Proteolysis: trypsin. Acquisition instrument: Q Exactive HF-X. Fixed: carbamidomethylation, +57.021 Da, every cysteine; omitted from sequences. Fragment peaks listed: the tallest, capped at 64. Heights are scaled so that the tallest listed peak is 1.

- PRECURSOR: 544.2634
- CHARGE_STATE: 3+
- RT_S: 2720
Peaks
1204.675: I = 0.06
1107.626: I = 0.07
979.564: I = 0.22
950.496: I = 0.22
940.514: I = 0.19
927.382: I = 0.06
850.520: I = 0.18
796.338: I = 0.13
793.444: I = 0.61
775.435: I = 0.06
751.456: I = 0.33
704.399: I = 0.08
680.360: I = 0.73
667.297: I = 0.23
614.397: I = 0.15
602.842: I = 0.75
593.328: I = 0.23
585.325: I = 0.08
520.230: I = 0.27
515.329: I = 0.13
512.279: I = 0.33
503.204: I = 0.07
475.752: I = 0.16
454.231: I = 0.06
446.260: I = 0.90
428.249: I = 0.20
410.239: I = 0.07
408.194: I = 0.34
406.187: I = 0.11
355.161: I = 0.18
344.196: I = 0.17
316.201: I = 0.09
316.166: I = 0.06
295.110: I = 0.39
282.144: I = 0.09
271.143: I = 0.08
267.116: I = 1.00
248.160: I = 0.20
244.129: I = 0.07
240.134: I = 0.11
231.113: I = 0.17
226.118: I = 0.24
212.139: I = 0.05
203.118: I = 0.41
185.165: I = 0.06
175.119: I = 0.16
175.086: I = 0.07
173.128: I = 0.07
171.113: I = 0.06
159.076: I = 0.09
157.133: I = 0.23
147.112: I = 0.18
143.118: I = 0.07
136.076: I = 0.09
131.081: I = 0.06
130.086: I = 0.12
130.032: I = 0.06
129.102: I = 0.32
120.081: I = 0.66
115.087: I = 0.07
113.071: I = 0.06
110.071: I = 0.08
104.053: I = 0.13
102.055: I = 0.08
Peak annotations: 175.119 -> y1 +R | 406.187 -> y3 +AC | 520.230 -> y4 +N | 667.297 -> y5 +F | 796.338 -> y6 +E | 927.382 -> y7 +M | 428.249 -> b4 | 704.399 -> b6 +YL | 503.204 -> y4-NH3 | 282.144 -> b3-H2O | 410.239 -> b4-H2O | 157.133 -> a2 | 102.055 -> imm E | 104.053 -> imm M | 120.081 -> imm F | 136.076 -> imm Y
Proposed sequence: ALDKYLMEFNACR
Posterior probability: 0.99
Not ruled out: -
Modifications: only the fixed ones
Cleavages seen: 7 of 12
Order not shown by the fragments: A1-K4, Y5-L6, A11-C12
Apparently also in the isolation window: M[Oxidation]FLSFPTTK, 2+, precursor 544.28. Ions: 147.112 -> y1 | 248.160 -> y2 | 295.110 -> b2 | 408.194 -> b3 | 446.260 -> y4 | 593.328 -> y5 | 680.360 -> y6 | 793.444 -> y7 | 940.514 -> y8